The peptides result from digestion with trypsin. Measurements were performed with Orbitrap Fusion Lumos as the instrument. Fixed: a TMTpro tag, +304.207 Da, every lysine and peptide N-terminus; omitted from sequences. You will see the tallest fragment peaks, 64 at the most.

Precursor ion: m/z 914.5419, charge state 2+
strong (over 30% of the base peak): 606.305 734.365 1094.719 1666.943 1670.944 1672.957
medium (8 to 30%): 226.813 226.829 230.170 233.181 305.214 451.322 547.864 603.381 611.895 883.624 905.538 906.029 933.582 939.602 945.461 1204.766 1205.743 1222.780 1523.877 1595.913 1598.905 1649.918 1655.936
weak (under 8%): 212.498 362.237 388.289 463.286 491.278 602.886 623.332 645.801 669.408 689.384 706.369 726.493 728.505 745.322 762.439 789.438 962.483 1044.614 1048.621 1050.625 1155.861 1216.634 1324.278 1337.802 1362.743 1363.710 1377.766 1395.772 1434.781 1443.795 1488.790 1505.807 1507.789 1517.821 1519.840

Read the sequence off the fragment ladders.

With m/z 914.5419 and charge 2+, the precursor has a neutral mass of 1827.069 Da.

y ladder as read from the C-terminus, with water plus a proton (19.018) as the base:
y1 451.322: +432.304 = K(+304.21)
y2 883.624: +432.302 = K(+304.21)
y4 1094.719: +211.095 = a gap that may be N + P (this step gives no order)
y5 1222.780: +128.061 = Q
y6 1337.802: +115.022 = D
The whole peptide (MH+) lies 490.27 above the last y ion, matching a gap that may be W, or A + D, or E + G, after taking off the terminal +304.21 (this step gives no order)

b series from the N-terminal end, starting value H+ (1.007):
b1 362.237: +361.230 = G with the terminal +304.21
b2 491.278: +129.041 = E
b3 606.305: +115.027 = D
b4 734.365: +128.060 = Q
b6 945.461: +211.096 = a gap that may be N + P (this step gives no order)
b7 1377.766: +432.305 = K(+304.21)
Step from the final b ion to the whole peptide (MH+ - H2O): 432.30 = K(+304.21)

These steps get as far as GEDQ(211.096 Da)KK, leaving the gaps open.

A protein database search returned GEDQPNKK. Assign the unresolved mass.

PN accounts for the 211.096 gap (calc. 211.096).
Whole peptide: calculated 1827.067 Da, measured 1827.069.

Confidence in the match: almost certain, 99%
Annotated peaks:
305.214: tag ion
362.237: b(1)
451.322: y(1)
463.286: a(2)
491.278: b(2)
547.864: y(4)++
603.381: y(5)-NH3++
606.305: b(3)
611.895: y(5)++
669.408: y(6)++
689.384: b(7)++
706.369: a(4)
734.365: b(4)
883.624: y(2)
905.538: prec-H2O++
906.029: prec-NH3++
945.461: b(6)
1094.719: y(4)
1205.743: y(5)-NH3
1222.780: y(5)
1337.802: y(6)
1377.766: b(7)